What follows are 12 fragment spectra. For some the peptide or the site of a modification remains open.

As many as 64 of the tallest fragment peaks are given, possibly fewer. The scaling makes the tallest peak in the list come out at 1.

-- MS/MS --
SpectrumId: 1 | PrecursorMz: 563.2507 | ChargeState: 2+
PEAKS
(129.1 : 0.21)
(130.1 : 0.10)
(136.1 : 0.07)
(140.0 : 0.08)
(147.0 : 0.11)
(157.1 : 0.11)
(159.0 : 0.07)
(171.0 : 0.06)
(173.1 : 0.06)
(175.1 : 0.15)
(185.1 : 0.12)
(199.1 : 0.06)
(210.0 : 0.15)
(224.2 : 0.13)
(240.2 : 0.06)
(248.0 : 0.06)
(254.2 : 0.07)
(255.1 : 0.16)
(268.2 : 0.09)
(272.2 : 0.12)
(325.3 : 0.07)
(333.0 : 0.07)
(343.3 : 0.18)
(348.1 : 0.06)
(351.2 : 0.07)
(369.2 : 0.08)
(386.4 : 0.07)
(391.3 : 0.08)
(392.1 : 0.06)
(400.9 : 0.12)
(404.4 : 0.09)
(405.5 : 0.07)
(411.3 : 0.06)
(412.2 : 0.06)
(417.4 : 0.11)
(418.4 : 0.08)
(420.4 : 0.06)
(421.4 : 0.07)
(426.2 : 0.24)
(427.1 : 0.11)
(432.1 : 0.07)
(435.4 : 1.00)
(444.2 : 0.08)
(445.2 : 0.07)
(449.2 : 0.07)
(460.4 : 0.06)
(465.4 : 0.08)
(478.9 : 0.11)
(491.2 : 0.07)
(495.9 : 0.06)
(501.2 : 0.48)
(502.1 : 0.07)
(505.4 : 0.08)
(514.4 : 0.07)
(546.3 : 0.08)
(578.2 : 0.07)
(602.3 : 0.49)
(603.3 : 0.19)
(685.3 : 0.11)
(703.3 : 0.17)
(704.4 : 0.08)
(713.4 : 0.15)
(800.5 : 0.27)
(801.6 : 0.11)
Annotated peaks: 175.1 = y1; 272.2 = y2; 343.3 = y3; 444.2 = y4; 501.2 = y5; 602.3 = y6; 703.3 = y7; 800.5 = y8; 400.9 = y8^2; 159.0 = b2; 157.1 = y1-18; 254.2 = y2-18; 255.1 = y2-17; 435.4 = y9-98^2; 478.9 = y10-98^2; 426.2 = b5-98; 685.3 = b8-98 or y7-18; 502.1 = y5 M+1; 603.3 = y6 M+1; 704.4 = y7 M+1; 801.6 = y8 M+1
Candidate peptides:
1. ASS[Phospho]PTTGTAPR 0.95

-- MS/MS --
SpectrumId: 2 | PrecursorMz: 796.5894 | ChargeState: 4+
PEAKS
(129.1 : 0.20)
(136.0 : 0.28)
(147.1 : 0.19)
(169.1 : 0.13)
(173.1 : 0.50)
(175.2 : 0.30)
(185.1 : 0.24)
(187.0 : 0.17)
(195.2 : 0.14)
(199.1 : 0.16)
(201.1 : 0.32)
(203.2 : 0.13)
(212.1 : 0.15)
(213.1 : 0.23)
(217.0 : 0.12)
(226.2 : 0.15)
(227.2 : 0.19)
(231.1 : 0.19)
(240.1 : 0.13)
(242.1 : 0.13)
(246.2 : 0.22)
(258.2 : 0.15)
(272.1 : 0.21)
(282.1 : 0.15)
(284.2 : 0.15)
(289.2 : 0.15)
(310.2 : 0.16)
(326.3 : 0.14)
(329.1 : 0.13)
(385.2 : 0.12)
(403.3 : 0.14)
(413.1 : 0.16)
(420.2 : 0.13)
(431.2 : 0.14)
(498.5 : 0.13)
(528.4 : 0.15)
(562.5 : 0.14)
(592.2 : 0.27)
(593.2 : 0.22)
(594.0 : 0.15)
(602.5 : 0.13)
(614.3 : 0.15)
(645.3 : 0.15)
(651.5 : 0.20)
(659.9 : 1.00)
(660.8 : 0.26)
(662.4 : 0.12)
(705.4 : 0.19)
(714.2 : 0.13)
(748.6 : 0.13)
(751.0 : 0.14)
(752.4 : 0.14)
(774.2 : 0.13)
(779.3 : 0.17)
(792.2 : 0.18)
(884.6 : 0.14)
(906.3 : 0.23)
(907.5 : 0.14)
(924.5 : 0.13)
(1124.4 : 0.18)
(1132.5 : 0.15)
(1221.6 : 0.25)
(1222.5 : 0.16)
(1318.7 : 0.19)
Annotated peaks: none made
Candidate peptides: no confident match

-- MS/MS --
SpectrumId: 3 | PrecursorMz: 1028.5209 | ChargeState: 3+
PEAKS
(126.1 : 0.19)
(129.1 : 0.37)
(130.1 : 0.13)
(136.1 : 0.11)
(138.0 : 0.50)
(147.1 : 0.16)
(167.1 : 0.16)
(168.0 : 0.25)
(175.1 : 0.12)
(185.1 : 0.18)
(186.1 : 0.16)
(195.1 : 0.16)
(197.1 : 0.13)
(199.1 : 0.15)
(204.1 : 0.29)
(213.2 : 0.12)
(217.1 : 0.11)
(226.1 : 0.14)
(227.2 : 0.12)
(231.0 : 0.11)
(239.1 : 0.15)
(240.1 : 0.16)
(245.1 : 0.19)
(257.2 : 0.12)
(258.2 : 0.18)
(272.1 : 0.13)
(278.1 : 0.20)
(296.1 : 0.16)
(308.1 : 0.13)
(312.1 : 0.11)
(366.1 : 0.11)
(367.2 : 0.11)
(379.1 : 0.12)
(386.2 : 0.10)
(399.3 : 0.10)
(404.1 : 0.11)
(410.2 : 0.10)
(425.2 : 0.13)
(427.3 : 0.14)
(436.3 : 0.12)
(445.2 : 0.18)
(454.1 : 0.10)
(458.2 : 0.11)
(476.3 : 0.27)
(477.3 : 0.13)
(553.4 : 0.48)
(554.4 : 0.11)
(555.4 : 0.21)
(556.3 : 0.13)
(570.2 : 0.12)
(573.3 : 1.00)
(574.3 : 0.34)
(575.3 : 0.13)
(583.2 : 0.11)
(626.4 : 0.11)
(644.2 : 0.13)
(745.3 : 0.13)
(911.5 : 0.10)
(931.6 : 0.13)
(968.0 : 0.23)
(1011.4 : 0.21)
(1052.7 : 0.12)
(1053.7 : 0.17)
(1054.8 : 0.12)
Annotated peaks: 147.1 = y1; 278.1 = y2; 379.1 = y3; 476.3 = y4; 573.3 = y5; 644.2 = y6; 745.3 = y7; 1052.7 = y10; 257.2 = b2; 386.2 = b3; 570.2 = b5; 458.2 = y4-18; 240.1 = b2-17; 553.4 = b5-17; 129.1 = y1-18 or b2^2; 239.1 = b2-18 or y4^2; 554.4 = b5-17 M+1; 574.3 = y5 M+1
Candidate peptides:
1. KQELANSSDVTLPDRPLS[Phospho]PPLTAPPTMK 0.80
2. none of these 0.20

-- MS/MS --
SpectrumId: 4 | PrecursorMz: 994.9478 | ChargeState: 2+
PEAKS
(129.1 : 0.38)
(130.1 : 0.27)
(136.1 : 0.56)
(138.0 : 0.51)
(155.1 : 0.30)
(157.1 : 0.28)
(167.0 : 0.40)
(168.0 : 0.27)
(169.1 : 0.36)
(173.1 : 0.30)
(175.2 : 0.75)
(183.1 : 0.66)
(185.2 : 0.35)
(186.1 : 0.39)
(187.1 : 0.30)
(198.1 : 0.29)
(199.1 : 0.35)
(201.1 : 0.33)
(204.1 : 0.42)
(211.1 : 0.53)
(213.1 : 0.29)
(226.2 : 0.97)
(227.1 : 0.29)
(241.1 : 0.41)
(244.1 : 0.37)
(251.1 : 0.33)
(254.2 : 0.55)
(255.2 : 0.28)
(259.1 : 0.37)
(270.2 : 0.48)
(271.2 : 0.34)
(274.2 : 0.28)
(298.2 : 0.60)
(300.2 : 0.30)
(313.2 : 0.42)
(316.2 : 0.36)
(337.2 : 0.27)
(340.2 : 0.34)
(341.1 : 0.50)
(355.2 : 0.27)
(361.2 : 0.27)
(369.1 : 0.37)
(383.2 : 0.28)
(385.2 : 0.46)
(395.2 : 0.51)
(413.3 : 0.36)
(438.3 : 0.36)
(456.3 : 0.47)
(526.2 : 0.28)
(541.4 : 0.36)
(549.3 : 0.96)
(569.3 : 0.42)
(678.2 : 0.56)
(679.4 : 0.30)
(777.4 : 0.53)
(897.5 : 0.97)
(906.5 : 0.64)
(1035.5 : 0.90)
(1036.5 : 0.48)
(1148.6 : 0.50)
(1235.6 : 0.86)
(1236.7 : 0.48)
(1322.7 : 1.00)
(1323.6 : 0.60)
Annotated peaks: 175.2 = y1; 274.2 = y2; 361.2 = y3; 549.3 = y5; 678.2 = y6; 777.4 = y7; 906.5 = y8; 1035.5 = y9; 1148.6 = y10; 1235.6 = y11; 1322.7 = y12; 157.1 = y1-18; 254.2 = b3-18; 456.3 = b5-98; 569.3 = b6-98; 244.1 = a3; 526.2 = a5; 679.4 = y6 M+1; 1036.5 = y9 M+1; 1236.7 = y11 M+1; 1323.6 = y12 M+1
Candidate peptides:
1. ASLS[Phospho]DLSSLEEVEGMSVR 0.65
2. AS[Phospho]LSDLSSLEEVEGMSVR 0.30

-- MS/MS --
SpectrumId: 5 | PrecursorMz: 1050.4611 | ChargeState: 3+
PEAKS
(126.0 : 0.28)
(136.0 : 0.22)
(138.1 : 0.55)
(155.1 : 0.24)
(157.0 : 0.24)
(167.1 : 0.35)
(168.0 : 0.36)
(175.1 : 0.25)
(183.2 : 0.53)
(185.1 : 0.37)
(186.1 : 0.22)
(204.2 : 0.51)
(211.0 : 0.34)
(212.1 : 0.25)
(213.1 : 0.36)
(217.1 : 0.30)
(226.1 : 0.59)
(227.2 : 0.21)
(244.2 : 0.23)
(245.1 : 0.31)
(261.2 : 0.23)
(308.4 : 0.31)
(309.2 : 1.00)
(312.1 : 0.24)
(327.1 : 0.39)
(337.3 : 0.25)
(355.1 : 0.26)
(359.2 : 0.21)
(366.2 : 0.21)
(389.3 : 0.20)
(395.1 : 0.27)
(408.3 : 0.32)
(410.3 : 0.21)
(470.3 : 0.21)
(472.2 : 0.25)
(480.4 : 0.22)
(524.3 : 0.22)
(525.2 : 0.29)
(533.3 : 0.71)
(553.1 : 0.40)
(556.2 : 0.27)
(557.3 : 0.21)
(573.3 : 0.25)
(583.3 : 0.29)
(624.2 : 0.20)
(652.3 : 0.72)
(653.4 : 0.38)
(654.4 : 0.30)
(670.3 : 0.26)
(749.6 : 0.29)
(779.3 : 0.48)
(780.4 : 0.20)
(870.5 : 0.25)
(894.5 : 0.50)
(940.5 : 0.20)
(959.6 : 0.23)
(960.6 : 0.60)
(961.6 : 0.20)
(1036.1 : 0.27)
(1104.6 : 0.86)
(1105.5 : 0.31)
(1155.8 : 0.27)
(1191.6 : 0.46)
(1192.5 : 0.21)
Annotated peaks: none made
Candidate peptides: no peptide assigned

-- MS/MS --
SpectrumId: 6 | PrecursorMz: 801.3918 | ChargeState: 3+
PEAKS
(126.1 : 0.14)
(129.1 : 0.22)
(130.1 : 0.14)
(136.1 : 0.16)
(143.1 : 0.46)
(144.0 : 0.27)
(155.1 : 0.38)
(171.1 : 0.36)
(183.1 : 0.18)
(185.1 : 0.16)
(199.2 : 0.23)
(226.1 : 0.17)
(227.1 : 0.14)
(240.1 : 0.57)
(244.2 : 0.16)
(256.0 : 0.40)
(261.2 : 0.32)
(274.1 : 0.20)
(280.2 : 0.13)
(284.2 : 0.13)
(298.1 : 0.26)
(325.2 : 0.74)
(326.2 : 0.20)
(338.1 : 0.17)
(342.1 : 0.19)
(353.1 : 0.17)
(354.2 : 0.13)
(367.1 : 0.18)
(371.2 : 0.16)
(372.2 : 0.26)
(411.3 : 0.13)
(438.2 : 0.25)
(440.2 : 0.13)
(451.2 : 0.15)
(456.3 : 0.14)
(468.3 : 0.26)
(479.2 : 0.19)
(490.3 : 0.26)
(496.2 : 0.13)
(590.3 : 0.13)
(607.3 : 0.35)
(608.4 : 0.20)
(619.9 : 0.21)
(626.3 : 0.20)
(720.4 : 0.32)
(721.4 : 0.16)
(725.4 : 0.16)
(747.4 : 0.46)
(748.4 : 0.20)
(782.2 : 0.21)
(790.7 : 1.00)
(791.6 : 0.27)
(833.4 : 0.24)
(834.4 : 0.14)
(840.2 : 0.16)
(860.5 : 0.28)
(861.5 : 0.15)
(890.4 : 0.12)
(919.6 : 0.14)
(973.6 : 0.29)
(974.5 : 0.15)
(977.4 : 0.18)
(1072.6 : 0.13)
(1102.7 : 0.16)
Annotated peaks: 261.2 = y2; 490.3 = y4; 747.4 = y7; 860.5 = y8; 973.6 = y9; 619.9 = y11^2; 790.7 = y14^2; 840.2 = y15^2; 171.1 = b2; 338.1 = b3; 451.2 = b4; 129.1 = y1-18; 244.2 = y2-17; 371.2 = y3-18; 240.1 = b3-98; 353.1 = b4-98; 468.3 = b5-98; 626.3 = b7-98; 725.4 = b8-98; 143.1 = a2; 748.4 = y7 M+1; 861.5 = y8 M+1; 974.5 = y9 M+1
Candidate peptides:
1. GLS[Phospho]LDSAVPEDHQLLGSLTQNK 0.98

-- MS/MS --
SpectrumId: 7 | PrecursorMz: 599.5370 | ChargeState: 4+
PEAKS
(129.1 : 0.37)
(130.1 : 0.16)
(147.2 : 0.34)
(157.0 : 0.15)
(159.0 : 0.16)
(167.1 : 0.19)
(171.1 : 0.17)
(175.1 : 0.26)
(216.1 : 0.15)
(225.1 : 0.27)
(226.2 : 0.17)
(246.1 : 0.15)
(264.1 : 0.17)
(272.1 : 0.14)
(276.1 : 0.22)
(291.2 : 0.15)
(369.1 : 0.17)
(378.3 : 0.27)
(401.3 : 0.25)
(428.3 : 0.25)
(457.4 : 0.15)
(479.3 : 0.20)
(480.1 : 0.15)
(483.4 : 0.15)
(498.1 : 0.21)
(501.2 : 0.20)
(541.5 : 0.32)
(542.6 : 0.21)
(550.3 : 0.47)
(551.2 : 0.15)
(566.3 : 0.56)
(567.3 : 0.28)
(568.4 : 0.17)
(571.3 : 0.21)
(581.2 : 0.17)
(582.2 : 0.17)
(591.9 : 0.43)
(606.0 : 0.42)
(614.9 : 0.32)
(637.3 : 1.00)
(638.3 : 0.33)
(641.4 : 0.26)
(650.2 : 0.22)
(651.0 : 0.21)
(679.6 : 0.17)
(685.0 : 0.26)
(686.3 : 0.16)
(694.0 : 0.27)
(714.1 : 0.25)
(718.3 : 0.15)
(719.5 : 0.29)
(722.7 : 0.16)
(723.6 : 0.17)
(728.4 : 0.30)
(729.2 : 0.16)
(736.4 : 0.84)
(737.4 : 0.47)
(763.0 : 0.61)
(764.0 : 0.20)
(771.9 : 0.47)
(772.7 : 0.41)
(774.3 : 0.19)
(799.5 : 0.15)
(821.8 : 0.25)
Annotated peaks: 147.2 = y1; 291.2 = y3; 378.3 = y4; 479.3 = y5; 566.3 = y6; 637.3 = y7; 736.4 = y8; 225.1 = b2; 571.3 = b11^2; 614.9 = b12^2; 650.2 = b13^2; 694.0 = b14^2; 129.1 = y1-18; 728.4 = b15-18^2; 771.9 = b16-18^2; 567.3 = y6 M+1; 638.3 = y7 M+1
Candidate peptides:
1. HSS[Phospho]PVGRPSVGSASSSVVASTSGSK 0.90

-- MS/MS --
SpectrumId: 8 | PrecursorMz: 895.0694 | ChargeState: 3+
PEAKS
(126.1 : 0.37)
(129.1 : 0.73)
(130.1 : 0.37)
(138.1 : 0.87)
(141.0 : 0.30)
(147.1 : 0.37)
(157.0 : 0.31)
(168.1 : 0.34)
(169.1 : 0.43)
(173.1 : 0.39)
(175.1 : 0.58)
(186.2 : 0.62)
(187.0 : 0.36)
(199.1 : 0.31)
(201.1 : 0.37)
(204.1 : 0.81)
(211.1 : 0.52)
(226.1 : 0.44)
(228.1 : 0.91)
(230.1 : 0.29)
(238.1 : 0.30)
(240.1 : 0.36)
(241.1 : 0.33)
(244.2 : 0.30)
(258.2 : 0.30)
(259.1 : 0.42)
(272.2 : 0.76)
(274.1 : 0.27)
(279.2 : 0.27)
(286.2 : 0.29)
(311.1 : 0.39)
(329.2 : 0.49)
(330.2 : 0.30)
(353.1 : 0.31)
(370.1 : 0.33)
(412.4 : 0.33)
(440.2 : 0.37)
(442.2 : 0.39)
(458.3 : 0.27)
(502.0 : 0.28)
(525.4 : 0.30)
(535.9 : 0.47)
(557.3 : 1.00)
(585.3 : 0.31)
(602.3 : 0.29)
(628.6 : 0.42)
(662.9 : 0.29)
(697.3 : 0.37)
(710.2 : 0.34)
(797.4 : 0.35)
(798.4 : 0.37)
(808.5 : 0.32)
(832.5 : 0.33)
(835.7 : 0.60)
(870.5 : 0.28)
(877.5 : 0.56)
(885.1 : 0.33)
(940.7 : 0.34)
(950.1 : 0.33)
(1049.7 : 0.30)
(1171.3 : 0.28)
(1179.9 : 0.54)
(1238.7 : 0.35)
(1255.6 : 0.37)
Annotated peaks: none made
Candidate peptides: unknown

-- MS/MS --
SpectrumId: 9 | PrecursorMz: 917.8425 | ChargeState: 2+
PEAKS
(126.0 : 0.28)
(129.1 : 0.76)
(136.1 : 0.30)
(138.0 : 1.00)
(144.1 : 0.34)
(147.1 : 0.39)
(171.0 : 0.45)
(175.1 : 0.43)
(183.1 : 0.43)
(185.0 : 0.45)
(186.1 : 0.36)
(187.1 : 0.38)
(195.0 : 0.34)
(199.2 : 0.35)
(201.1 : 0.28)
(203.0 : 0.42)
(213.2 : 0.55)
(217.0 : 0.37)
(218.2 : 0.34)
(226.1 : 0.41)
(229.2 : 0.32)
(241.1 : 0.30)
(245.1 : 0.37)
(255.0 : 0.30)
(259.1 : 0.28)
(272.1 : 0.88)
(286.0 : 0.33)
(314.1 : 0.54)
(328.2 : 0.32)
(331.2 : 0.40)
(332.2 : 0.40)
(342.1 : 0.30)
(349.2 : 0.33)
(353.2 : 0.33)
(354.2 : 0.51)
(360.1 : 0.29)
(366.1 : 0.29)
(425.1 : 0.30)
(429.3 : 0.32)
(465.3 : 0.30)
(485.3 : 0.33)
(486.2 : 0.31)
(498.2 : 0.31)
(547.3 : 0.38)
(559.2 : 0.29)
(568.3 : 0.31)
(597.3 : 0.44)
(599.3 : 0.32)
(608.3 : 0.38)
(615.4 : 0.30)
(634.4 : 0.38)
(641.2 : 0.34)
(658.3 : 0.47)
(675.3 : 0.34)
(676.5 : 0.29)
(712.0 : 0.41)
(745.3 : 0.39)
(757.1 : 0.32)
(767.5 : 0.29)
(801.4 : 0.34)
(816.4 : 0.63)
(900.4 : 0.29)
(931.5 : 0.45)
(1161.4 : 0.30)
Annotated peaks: 147.1 = y1; 331.2 = y3; 547.3 = y5; 217.0 = b2; 129.1 = y1-18; 201.1 = y2-17; 745.3 = y7-98; 816.4 = y8-98; 931.5 = y9-98; 1161.4 = y11-98; 199.2 = b2-18; 559.2 = b5-17
Candidate peptides:
1. ESDEDTEDAS[Phospho]ETDLAK 0.98

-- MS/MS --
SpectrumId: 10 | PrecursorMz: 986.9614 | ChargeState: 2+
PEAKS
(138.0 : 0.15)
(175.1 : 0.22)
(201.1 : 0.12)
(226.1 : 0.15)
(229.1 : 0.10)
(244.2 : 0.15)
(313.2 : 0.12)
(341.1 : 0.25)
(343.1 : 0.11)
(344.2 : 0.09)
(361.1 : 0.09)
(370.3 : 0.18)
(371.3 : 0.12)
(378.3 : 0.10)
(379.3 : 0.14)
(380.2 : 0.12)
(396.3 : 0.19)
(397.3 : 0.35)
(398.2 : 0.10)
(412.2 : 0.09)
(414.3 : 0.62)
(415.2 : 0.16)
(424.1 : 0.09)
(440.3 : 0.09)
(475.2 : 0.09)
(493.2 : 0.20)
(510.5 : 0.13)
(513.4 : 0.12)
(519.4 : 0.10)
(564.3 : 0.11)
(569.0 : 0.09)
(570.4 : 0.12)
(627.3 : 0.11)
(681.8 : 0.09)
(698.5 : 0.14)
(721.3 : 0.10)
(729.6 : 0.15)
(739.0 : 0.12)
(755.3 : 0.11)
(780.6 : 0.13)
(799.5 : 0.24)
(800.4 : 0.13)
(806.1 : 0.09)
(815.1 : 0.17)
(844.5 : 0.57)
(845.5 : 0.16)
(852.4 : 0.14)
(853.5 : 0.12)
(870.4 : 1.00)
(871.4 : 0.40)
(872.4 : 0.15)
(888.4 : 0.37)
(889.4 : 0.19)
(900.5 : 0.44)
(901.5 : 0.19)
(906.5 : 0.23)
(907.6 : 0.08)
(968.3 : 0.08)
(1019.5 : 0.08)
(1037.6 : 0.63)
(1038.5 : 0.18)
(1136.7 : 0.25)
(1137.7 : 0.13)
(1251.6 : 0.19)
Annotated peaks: 175.1 = y1; 414.3 = y4; 513.4 = y5; 570.4 = y6; 698.5 = y7; 799.5 = y8; 900.5 = y9; 1037.6 = y10; 519.4 = y10^2; 1136.7 = y11; 569.0 = y11^2; 1251.6 = y12; 739.0 = y14^2; 229.1 = b2; 396.3 = y4-18; 397.3 = y4-17; 201.1 = a2; 398.2 = y4-17 M+1; 415.2 = y4 M+1; 800.4 = y8 M+1; 901.5 = y9 M+1; 1038.5 = y10 M+1; 1137.7 = y11 M+1
Candidate peptides:
1. EVST[Phospho]PQDVHTTQGVPAAR 0.60
2. EVS[Phospho]TPQDVHTTQGVPAAR 0.35

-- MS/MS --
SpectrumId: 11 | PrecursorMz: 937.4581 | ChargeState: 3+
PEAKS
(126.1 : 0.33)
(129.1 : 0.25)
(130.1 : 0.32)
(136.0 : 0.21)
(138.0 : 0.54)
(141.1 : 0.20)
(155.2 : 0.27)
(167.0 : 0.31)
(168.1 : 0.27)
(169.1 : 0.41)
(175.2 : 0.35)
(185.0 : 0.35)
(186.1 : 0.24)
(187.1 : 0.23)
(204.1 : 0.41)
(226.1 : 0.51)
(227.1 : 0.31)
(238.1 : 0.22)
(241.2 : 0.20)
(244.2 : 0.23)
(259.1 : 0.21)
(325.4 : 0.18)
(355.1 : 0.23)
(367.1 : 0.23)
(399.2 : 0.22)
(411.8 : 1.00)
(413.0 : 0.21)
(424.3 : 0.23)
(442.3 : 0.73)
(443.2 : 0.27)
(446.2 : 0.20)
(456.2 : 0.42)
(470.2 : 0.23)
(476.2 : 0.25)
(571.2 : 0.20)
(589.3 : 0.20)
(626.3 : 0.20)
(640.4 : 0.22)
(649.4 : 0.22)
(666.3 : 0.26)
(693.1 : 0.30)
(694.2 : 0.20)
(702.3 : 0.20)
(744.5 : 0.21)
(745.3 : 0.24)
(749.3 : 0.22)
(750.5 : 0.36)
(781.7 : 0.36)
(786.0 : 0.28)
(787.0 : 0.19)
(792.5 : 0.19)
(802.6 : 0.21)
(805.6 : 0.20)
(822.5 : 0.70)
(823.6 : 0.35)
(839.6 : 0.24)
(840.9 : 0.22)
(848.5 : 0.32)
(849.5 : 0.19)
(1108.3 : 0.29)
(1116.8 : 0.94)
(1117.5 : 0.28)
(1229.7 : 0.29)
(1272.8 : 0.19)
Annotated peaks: none made
Candidate peptides: unassigned

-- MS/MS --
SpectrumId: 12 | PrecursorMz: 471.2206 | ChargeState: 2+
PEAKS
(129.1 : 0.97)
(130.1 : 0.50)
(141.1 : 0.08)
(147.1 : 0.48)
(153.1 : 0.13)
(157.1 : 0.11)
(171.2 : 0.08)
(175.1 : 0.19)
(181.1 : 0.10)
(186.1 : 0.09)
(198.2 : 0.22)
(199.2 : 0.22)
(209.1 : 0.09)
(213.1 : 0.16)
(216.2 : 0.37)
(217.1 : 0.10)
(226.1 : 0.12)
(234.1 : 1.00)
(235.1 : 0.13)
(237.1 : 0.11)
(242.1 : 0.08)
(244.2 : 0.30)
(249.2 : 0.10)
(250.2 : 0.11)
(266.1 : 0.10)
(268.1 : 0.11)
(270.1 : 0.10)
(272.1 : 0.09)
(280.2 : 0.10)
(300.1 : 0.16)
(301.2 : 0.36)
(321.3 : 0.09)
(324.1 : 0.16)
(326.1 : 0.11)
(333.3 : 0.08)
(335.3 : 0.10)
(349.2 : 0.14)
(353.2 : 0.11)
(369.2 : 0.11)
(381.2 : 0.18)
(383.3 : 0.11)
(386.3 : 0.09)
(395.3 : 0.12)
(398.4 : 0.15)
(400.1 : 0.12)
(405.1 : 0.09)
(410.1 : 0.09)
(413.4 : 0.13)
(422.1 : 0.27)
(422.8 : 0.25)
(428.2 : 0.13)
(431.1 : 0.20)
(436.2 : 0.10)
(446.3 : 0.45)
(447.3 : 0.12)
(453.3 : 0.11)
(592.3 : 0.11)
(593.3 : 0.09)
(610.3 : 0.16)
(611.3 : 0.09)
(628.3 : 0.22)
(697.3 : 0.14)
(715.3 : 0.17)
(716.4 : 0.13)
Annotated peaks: 147.1 = y1; 446.3 = y4; 216.2 = b2; 383.3 = b3; 129.1 = y1-18; 242.1 = y2-18; 628.3 = y6-98; 715.3 = y7-98; 198.2 = b2-18; 697.3 = b7-98; 447.3 = y4 M+1
Candidate peptides:
1. QSS[Phospho]LEGLK 0.85
2. QS[Phospho]SLEGLK 0.10

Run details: This one is from Mus musculus. Which instrument? Orbitrap Fusion Lumos. Fragments were measured at unit resolution, so match them within 0.5 m/z.